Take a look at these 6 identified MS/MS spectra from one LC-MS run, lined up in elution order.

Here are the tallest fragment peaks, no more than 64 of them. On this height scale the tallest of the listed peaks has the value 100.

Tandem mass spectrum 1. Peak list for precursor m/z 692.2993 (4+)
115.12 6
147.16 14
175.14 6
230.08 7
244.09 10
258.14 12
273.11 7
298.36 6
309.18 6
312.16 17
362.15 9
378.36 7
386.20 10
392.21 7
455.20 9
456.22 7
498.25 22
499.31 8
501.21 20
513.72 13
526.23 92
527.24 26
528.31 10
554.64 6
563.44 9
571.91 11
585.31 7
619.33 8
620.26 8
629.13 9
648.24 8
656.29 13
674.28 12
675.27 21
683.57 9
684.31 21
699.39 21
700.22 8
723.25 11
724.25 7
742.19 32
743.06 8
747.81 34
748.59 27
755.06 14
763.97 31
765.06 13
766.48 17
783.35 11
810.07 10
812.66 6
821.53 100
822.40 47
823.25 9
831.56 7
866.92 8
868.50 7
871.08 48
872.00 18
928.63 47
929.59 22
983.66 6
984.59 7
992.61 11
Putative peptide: SRGPGAPC(+57.02)QDVDEC(+57.02)SRSPSPC(+57.02)AYGR (0.99)
Mods: carbamidomethylation on C8, carbamidomethylation on C14 and carbamidomethylation on C21
Precursor neutral mass: 2765.168 Da
Order not shown by the fragments: S1-R2, G3-G5, C14-S19, P20-G24
Ions assigned:
m/z 175.14: y1
m/z 244.09: b2
m/z 273.11: a3
m/z 312.16: b7^2
m/z 362.15: y6^2
m/z 392.21: b8^2
m/z 455.20: b5
m/z 513.72: b10^2
m/z 526.23: b6
m/z 527.24: b6 M+1
m/z 563.44: b11^2
m/z 619.33: y11^2 or y16^3
m/z 699.39: y12^2
m/z 723.25: y6
m/z 724.25: y6 M+1
m/z 747.81: y19^3
m/z 763.97: y13^2
m/z 783.35: b8
m/z 821.53: y14^2
m/z 871.08: y15^2
m/z 928.63: y16^2
m/z 992.61: y17^2

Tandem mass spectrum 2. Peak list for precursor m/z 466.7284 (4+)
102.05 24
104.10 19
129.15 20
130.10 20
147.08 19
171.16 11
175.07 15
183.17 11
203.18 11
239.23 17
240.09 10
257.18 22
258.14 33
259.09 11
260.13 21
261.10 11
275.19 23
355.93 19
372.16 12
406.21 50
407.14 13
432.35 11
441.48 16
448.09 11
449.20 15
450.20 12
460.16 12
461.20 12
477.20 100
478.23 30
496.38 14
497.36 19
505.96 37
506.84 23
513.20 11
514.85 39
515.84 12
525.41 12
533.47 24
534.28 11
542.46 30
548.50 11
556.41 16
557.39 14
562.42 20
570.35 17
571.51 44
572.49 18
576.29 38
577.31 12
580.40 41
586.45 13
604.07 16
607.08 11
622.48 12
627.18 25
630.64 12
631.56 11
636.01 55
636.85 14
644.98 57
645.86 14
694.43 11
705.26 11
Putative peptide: QLRDKEEEMEVAMQK (0.99)
Mods: none
Precursor neutral mass: 1862.884 Da
Order not shown by the fragments: Q1-D4, K5-E8
Ions assigned:
m/z 104.10: imm(M)
m/z 147.08: y1
m/z 257.18: y2-18 or b4^2
m/z 258.14: y2-17
m/z 275.19: y2
m/z 406.21: y3
m/z 407.14: y3 M+1
m/z 460.16: y4-17
m/z 477.20: y4
m/z 478.23: y4 M+1
m/z 505.96: b8-18^2
m/z 513.20: b4
m/z 514.85: b8^2
m/z 576.29: y5
m/z 577.31: y5 M+1
m/z 580.40: b9^2
m/z 636.01: b10-18^2
m/z 644.98: b10^2
m/z 694.43: b11^2
m/z 705.26: y6

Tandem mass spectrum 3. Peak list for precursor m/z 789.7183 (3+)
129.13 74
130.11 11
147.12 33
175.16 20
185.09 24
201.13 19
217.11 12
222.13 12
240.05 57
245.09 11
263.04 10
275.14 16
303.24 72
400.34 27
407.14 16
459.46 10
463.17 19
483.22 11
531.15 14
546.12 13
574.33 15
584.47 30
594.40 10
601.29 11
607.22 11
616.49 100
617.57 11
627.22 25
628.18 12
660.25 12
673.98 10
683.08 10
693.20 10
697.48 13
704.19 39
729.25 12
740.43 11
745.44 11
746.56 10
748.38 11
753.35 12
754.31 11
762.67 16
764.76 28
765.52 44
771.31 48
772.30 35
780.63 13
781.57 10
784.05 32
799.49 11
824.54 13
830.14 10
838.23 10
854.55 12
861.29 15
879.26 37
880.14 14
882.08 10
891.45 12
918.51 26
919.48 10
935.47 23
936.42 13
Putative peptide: EKPSYDTEADPSEGLM(+15.99)NVLKK (0.99)
Mods: oxidation on M16
Precursor neutral mass: 2366.133 Da
Order not shown by the fragments: E1-K2, P3-Y5, T7-A9, P11-E13, G14-L15, N17-L19
Ions assigned:
m/z 129.13: y1-18
m/z 147.12: y1
m/z 240.05: b2-18
m/z 275.14: y2
m/z 303.24: b5^2
m/z 601.29: y5
m/z 616.49: y11^2
m/z 673.98: y12^2
m/z 704.19: y19^3
m/z 748.38: y6
m/z 784.05: precursor-18^3
m/z 824.54: y15^2
m/z 882.08: y16^2
m/z 918.51: y8
m/z 919.48: y8 M+1

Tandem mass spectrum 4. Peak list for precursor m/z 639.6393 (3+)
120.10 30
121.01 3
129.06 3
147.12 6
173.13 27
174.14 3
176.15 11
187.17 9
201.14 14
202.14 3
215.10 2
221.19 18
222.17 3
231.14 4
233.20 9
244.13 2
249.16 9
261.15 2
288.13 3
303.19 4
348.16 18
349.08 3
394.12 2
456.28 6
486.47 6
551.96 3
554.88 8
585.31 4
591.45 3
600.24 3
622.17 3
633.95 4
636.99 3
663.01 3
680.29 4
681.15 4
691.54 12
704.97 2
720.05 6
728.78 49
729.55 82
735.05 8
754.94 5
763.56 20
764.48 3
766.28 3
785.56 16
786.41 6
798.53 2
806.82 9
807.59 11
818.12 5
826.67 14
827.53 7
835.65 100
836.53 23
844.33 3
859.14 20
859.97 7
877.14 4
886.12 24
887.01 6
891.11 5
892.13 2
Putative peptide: SLFIPSESSYDRC(+57.02)VEK (0.99)
Mods: carbamidomethylation on C13
Precursor neutral mass: 1915.896 Da
Order not shown by the fragments: S1-L2, P5-S6, E7-D11, R12-E15
Ions assigned:
m/z 120.10: imm(F)
m/z 147.12: y1
m/z 173.13: a2
m/z 201.14: b2
m/z 348.16: b3
m/z 636.99: y10^2
m/z 691.54: y5
m/z 728.78: y12^2
m/z 785.56: y13^2
m/z 859.14: y14^2
m/z 886.12: b15^2

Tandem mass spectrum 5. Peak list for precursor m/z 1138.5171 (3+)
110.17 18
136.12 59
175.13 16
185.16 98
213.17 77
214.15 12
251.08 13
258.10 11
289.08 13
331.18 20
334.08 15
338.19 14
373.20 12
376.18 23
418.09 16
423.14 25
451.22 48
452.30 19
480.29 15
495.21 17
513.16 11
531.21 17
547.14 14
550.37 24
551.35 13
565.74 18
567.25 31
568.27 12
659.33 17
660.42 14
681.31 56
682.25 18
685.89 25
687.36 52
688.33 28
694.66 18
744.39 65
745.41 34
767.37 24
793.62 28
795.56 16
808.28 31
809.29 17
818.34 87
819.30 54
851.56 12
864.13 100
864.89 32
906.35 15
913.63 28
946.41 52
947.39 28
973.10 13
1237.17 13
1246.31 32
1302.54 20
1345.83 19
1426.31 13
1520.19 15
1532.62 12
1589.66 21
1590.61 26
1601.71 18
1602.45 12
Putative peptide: LVYSTC(+57.02)SLC(+57.02)QEENEDVVQEALQHNSGTFR (0.99)
Mods: carbamidomethylation on C6 and carbamidomethylation on C9
Precursor neutral mass: 3412.529 Da
Order not shown by the fragments: L1-V2, S4-C6, L8-D15, V16-E19, A20-L21, T27-F28
Ions assigned:
m/z 110.17: imm(H)
m/z 136.12: imm(Y)
m/z 175.13: y1
m/z 185.16: a2
m/z 213.17: b2
m/z 376.18: b3
m/z 423.14: y3
m/z 480.29: y4
m/z 565.74: y10^2
m/z 567.25: y5
m/z 568.27: y5 M+1
m/z 681.31: y6
m/z 682.25: y6 M+1
m/z 793.62: y14^2
m/z 818.34: y7
m/z 819.30: y7 M+1
m/z 946.41: y8
m/z 947.39: y8 M+1
m/z 1302.54: y22^2
m/z 1345.83: y23^2

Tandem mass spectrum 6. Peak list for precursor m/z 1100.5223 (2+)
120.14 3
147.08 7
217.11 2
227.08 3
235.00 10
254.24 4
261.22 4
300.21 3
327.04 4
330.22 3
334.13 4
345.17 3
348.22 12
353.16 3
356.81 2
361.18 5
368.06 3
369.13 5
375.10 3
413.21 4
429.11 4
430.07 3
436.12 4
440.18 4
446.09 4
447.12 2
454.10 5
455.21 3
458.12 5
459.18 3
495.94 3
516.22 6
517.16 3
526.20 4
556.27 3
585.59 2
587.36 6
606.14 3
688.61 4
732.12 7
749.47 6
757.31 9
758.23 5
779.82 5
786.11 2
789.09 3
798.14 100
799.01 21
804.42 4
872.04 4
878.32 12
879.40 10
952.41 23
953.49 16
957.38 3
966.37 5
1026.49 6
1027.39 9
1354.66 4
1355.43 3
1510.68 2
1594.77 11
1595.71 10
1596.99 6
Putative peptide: SFLIDNGVC(+57.02)LDSFSQAAAER (0.90)
Mods: carbamidomethylation on C9
Precursor neutral mass: 2199.030 Da
Order not shown by the fragments: S1-F2, I4-N6, G7-V8, C9-D11, F13-Q15, A18-R20
Ions assigned:
m/z 120.14: imm(F)
m/z 217.11: b2-18
m/z 235.00: b2
m/z 330.22: b3-18
m/z 348.22: b3
m/z 375.10: y3
m/z 429.11: y4-17
m/z 446.09: y4
m/z 517.16: y5
m/z 879.40: y8
m/z 966.37: y9
m/z 1354.66: y12
m/z 1510.68: y14

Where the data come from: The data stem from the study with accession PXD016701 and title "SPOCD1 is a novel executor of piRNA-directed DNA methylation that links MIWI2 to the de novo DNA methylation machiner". The sample was taken from Mus musculus. The study asks how the piRNA-guided protein MIWI2 directs de novo DNA methylation of young transposable elements in male foetal germ cells. Anti-HA affinity purifications from foetal testes of mice carrying HA-tagged SPOCD1 were compared with the same purification from wild-type testes to find SPOCD1-associated proteins, with lysates treated with benzonase. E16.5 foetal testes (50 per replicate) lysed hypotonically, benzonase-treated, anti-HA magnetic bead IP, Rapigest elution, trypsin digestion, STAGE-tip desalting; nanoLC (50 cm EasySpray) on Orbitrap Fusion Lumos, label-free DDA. Experimental condition: material: foetal testis; time: embryonic day 16.5; genotype: Spocd1 HA-tagged (Spocd1HA/+); treatment: benzonase; extract: anti-HA immunoprecipitation. Protease: trypsin. Instrument used: Orbitrap Fusion Lumos. Fragmentation used: HCD. Fragment masses are of low resolution, good to about 0.5 m/z.